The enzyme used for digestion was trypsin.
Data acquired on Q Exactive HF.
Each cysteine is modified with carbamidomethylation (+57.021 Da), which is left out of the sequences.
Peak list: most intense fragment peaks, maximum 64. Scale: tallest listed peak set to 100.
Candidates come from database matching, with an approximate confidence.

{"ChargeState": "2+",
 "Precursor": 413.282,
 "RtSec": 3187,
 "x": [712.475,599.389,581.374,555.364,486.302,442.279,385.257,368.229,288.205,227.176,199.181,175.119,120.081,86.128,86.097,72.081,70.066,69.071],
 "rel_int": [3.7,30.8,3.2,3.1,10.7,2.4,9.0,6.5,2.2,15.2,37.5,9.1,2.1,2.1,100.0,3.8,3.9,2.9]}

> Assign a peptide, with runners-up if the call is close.
ILLTPLR - 99%

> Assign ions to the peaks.
* 86.097 = L/I immonium
* 199.181 = a2
* 599.389 = y5
* 227.176 = b2
* 486.302 = y4
* 175.119 = y1
* 385.257 = y3
* 368.229 = y3-NH3
* 70.066 = P immonium
* 712.475 = y6
* 581.374 = y5-H2O
* 288.205 = y2

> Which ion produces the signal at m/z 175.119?
m/z 175.119 = y1; the last residue (R), charge 1+.